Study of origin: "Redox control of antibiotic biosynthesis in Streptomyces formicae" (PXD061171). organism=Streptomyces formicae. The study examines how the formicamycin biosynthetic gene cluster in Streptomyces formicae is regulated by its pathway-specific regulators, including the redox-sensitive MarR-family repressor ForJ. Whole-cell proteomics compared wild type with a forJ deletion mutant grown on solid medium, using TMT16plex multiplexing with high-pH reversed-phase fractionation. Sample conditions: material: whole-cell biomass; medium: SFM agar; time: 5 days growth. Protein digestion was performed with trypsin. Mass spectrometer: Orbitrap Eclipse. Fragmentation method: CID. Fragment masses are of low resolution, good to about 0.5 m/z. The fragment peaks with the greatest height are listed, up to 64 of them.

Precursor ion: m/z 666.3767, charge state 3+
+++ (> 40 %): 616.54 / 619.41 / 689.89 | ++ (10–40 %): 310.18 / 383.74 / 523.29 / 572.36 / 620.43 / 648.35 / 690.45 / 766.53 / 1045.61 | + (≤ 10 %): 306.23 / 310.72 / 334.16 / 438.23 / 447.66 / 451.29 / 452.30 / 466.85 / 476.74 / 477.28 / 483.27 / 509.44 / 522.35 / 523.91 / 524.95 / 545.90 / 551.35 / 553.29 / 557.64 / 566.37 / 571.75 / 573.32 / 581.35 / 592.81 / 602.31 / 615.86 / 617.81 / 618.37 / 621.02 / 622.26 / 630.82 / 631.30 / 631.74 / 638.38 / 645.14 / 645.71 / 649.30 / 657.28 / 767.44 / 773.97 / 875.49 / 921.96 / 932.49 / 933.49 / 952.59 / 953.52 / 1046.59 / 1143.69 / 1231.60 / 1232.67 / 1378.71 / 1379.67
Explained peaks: [(451.29, "y(1) +K(+304.21)"), (522.35, "y(2) +A"), (619.41, "y(3) +P"), (310.18, "y(3)++"), (766.53, "y(4) +F"), (383.74, "y(4)++"), (952.59, "y(5) +W"), (476.74, "y(5)++"), (618.37, "y(8)++ +LGI"), (551.35, "b(2) +(+304.21)-DM"), (648.35, "b(3) +P"), (875.49, "b(5) +NL"), (932.49, "b(6) +G"), (466.85, "b(6)++"), (1045.61, "b(7) +I"), (1231.60, "b(8) +W"), (616.54, "b(8)++"), (1378.71, "b(9) +F"), (689.89, "b(9)++"), (773.97, "b(11)++ +PA"), (523.29, "a(2) or b(7)++"), (452.30, "y(1) M+1"), (620.43, "y(3) M+1"), (649.30, "b(3) M+1"), (767.44, "y(4) M+1"), (933.49, "b(6) M+1"), (953.52, "y(5) M+1"), (1046.59, "b(7) M+1"), (1232.67, "b(8) M+1"), (1379.67, "b(9) M+1")]
Sequence: (+304.21)-DMPNLGIWFPAK(+304.21)
Confidence: firm, 99%
Runners-up: none close
Modified residues: a TMTpro tag on the N-terminus and a TMTpro tag on K12 | Calculated mass: 1996.1101 Da | Share of listed intensity explained: 76% | Backbone bonds with an ion: 10 of 11 | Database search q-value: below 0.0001 | Observed mass: 1996.108 Da | Order taken from the database: D1-M2